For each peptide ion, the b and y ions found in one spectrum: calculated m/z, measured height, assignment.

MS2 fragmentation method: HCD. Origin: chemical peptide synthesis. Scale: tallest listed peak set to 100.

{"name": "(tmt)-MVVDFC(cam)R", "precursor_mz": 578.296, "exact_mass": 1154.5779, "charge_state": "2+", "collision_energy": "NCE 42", "ions": [[175.119,62,"y1"],[335.150,11,"y2"],[361.211,56,"b1"],[460.279,51,"b2"],[482.218,100,"y3"],[559.348,19,"b3"],[597.245,7,"y4"],[674.374,86,"b4"],[696.313,8,"y5"],[795.382,10,"y6"],[821.443,7,"b5"]]}

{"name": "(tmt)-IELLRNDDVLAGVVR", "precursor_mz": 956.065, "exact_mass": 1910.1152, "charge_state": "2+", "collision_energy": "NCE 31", "ions": [[175.119,50,"y1"],[274.187,4,"y2"],[343.254,15,"b1"],[430.277,5,"y4"],[472.297,11,"b2"],[585.381,4,"b3"],[599.835,6,"b8^2+"],[614.398,6,"y6"],[698.465,7,"b4"],[705.911,8,"b10^2+"],[713.467,100,"y7"],[720.420,32,"y13^2+"],[741.430,13,"b11^2+"],[769.941,22,"b12^2+"],[784.941,6,"y14^2+"],[819.475,34,"b13^2+"],[828.494,57,"y8"],[854.566,8,"b5"],[869.009,28,"b14^2+"],[943.521,6,"y9"],[1057.564,9,"y10"],[1083.636,37,"b7"],[1198.663,54,"b8"]]}

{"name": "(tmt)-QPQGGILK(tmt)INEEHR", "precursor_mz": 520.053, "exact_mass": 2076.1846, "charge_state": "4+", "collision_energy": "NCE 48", "ions": [[175.119,26,"y1"],[312.178,24,"y2"],[358.229,100,"b1"],[441.220,6,"y3"],[455.282,5,"b2"],[570.263,3,"y4"],[577.828,5,"y7^2+"],[583.340,3,"b3"],[634.370,5,"y8^2+"],[640.362,3,"b4"],[684.306,6,"y5"],[697.383,8,"b5"],[747.933,2,"y11^2+"],[797.390,3,"y6"],[810.467,1,"b6"]]}

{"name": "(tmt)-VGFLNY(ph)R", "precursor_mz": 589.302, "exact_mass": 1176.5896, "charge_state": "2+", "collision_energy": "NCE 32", "ions": [[175.119,63,"y1"],[329.239,82,"b1"],[386.260,32,"b2"],[418.149,15,"y2"],[532.192,11,"y3"],[533.328,57,"b3"],[645.276,24,"y4"],[646.413,63,"b4"],[760.456,51,"b5"],[792.344,16,"y5"],[849.365,100,"y6"],[1003.485,34,"b6"]]}

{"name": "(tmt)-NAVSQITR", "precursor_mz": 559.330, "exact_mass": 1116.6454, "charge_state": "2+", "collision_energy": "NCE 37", "ions": [[175.119,100,"y1"],[276.167,8,"y2"],[344.213,25,"b1"],[389.251,6,"y3"],[415.250,34,"b2"],[514.319,34,"b3"],[601.351,27,"b4"],[604.341,12,"y5"],[703.410,13,"y6"],[729.409,72,"b5"],[774.447,20,"y7"],[842.493,16,"b6"]]}